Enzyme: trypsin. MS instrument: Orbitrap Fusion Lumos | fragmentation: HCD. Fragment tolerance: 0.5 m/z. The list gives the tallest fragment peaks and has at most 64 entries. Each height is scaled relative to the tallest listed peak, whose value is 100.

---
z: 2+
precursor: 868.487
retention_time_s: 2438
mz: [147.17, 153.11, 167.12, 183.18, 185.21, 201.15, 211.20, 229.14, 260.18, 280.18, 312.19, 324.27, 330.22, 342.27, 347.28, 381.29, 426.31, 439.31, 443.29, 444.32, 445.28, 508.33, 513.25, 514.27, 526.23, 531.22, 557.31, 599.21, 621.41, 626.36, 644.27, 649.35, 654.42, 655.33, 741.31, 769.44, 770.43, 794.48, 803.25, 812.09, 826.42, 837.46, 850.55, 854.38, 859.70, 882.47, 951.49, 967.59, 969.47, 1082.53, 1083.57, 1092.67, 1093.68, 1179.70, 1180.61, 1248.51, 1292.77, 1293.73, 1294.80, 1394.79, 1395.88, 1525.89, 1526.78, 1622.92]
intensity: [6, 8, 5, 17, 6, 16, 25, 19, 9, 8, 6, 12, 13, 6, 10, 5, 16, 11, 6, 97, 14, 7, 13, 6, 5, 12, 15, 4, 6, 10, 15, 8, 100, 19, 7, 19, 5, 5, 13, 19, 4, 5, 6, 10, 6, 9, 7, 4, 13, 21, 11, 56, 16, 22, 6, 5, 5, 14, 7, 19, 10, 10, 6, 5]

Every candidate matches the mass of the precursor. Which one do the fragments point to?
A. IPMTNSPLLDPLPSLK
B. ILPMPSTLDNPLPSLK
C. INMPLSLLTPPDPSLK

A fits best.

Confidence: near certain
Ion assignments: 654.42 -> y6, 444.32 -> y4, 1092.67 -> y10, 211.20 -> b2, 1179.70 -> y11, 1082.53 -> b10, 812.09 -> y15++, 1394.79 -> y13, 769.44 -> y7, 655.33 -> y6 M+1, 183.18 -> a2, 426.31 -> y4-H2O, 1093.68 -> y10 M+1, 557.31 -> b5 or y5, 644.27 -> b6, 1293.73 -> y12, 445.28 -> y4 M+1, 330.22 -> y3-NH3, 324.27 -> b3-H2O, 1083.57 -> b10 M+1, 347.28 -> y3, 1525.89 -> y14, 1395.88 -> y13 M+1, 626.36 -> b6-H2O, 854.38 -> b8, 260.18 -> y2, 882.47 -> y8, 1294.80 -> y12 M+1, 741.31 -> b7, 1526.78 -> y14 M+1, 147.17 -> y1, 859.70 -> prec-H2O++, 1180.61 -> y11 M+1, 443.29 -> b4, 342.27 -> b3, 837.46 -> b8-NH3, 1292.77 -> b12, 1622.92 -> y15, 770.43 -> y7 M+1, 967.59 -> b9, 826.42 -> a8